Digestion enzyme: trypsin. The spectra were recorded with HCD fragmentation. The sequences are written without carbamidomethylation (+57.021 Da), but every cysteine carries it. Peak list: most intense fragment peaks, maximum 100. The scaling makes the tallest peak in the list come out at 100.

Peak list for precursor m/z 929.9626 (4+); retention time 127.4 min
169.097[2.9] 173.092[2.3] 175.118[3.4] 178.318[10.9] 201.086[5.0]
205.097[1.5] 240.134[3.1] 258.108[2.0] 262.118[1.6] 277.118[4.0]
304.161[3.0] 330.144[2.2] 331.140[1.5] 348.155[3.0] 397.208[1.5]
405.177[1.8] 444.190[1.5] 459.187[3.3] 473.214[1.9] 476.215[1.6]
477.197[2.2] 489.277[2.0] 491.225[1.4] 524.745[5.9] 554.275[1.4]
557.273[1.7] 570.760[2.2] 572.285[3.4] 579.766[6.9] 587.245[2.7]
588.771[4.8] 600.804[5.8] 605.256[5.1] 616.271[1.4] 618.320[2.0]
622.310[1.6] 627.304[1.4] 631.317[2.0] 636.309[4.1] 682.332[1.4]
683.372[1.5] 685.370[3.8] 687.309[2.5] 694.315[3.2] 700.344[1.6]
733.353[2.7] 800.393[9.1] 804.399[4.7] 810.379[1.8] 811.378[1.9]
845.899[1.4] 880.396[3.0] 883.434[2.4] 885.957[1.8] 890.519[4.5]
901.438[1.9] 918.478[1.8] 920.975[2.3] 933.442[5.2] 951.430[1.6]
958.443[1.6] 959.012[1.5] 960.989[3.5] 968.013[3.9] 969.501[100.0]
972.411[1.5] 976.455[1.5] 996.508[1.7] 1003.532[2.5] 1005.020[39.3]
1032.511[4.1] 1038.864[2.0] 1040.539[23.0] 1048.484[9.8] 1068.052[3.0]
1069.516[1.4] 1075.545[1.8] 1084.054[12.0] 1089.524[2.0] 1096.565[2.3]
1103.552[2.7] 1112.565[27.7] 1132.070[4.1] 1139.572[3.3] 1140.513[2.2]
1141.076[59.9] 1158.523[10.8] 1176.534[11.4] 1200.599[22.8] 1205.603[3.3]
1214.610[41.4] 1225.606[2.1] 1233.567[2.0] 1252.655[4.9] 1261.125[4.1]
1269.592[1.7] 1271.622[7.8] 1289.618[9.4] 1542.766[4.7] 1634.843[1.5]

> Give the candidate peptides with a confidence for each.
EAFEQKPAMGSIFGGSAAPAARPVINAPAWFNEER, 99%

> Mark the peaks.
int. PA 169.097
a2 173.092
y1 175.118
b2 201.086
int. FG 205.097
int. AAP 240.134
int. EQ 258.108
int. FN 262.118
int. FE 277.118
y2 304.161
b3-H2O 330.144
b3 348.155
int. FEQ 405.177
int. PAMGS 444.190
b4-H2O 459.187
y7 2+ 476.215
b4 477.197
y8 2+ 524.745
int. PAMGSI 557.273
b11-H2O 2+ 579.766
b5-H2O 587.245
b11 2+ 588.771
b5 605.256
b12-H2O 2+ 636.309
y5 694.315
b6 733.353
b16-H2O 2+ 810.379
b17-H2O 2+ 845.899
y6 880.396
b8-H2O 883.434
b8 901.438
y16 2+ 920.975
y7 951.430
y17-NH3 2+ 960.989
y17 2+ 969.501
y18-NH3 2+ 996.508
y18 2+ 1005.020
y19 2+ 1040.539
y8 1048.484
y20-NH3 2+ 1075.545
y20 2+ 1084.054
y21-H2O 2+ 1103.552
y21 2+ 1112.565
y22-H2O 2+ 1132.070
y22 2+ 1141.076
b11-H2O 1158.523
b11 1176.534
y23-H2O 2+ 1205.603
y23 2+ 1214.610
y10 1233.567
b12 1289.618
y13 1542.766

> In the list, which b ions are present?
b2, b3, b4, b5, b6, b8, b11 and b12.

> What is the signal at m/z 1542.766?
The annotation at m/z 1542.766 is y13, which stands for the last 13 residues (PVINAPAWFNEER), charge 1+.

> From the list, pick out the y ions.
y1, y2, y5, y6, y7, y8, y10, y13, y16, y17, y18, y19, y20, y21, y22 and y23.

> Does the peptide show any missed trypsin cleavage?
No missed cleavages.